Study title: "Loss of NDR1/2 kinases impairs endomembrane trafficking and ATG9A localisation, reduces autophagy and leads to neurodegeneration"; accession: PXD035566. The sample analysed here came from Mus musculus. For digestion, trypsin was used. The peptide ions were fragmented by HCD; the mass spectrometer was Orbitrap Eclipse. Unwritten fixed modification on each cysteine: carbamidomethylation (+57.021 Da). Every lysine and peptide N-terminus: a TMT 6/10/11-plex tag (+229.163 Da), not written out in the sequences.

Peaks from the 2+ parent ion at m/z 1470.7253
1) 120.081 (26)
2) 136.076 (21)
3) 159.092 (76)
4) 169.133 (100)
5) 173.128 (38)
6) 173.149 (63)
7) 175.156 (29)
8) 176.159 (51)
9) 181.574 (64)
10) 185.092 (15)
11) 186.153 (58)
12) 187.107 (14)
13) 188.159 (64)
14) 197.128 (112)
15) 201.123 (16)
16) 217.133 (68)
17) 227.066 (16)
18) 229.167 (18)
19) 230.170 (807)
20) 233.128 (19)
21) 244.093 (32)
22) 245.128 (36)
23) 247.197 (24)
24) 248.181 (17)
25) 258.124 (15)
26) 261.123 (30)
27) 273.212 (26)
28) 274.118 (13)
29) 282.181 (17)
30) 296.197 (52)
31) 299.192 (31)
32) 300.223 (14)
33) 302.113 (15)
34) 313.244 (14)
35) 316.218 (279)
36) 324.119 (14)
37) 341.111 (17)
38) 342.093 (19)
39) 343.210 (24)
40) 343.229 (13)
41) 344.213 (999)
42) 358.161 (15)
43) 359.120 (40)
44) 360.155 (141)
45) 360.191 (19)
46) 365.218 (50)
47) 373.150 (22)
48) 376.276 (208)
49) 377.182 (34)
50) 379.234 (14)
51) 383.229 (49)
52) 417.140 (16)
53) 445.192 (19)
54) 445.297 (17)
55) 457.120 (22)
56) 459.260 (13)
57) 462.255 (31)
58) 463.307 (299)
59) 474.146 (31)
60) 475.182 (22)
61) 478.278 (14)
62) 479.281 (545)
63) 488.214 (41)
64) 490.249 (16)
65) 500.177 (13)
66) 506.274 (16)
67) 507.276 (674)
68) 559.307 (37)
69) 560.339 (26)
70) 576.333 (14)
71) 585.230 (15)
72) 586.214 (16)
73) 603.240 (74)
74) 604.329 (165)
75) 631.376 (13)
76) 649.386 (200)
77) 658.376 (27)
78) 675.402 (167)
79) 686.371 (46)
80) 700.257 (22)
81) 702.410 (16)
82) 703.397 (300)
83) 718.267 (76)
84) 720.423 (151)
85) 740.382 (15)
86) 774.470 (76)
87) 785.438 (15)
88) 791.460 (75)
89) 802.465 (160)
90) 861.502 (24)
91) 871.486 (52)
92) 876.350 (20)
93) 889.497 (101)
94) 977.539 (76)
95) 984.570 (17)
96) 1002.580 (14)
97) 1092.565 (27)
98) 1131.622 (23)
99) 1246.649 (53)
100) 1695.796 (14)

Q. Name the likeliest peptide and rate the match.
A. NYPVVSIEDPFDQDDWAAWSK
ID confidence: 99%
Other candidates: none in contention

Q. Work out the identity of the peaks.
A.
| m/z | ion |
|---|---|
| 120.081 | imm F |
| 136.076 | imm Y |
| 159.092 | imm W |
| 169.133 | internal-PV-CO |
| 173.128 | internal-SI-CO |
| 187.107 | internal-VS |
| 197.128 | internal-PV |
| 201.123 | internal-SI |
| 217.133 | internal-PF-CO |
| 230.170 | whole tag |
| 233.128 | internal-YP-CO |
| 244.093 | internal-DQ |
| 245.128 | internal-PF |
| 258.124 | internal-WA |
| 261.123 | internal-YP |
| 274.118 | internal-WS |
| 296.197 | internal-PVV |
| 302.113 | internal-DW |
| 316.218 | a1 |
| 344.213 | b1 |
| 358.161 | internal-IED |
| 359.120 | internal-DQD |
| 360.155 | internal-DPF |
| 360.191 | internal-YPV |
| 373.150 | internal-DWA |
| 376.276 | y1 |
| 383.229 | internal-PVVS |
| 417.140 | internal-DDW |
| 445.192 | internal-SIED |
| 445.297 | y2-H2O |
| 459.260 | internal-YPVV |
| 463.307 | y2 |
| 474.146 | internal-DQDD |
| 475.182 | internal-DPFD |
| 479.281 | a2 |
| 488.214 | internal-PFDQ |
| 490.249 | b2-NH3 |
| 507.276 | b2 |
| 576.333 | a3 |
| 603.240 | internal-PFDQD |
| 604.329 | b3 |
| 631.376 | y3-H2O |
| 649.386 | y3 |
| 675.402 | a4 |
| 686.371 | b4-NH3 |
| 702.410 | y4-H2O |
| 703.397 | b4 |
| 718.267 | internal-PFDQDD |
| 720.423 | y4 |
| 774.470 | a5 |
| 785.438 | b5-NH3 |
| 791.460 | y5 |
| 802.465 | b5 |
| 861.502 | a6 |
| 871.486 | b6-H2O |
| 889.497 | b6 |
| 977.539 | y6 |
| 984.570 | b7-H2O |
| 1002.580 | b7 |
| 1092.565 | y7 |
| 1131.622 | b8 |
| 1246.649 | b9 |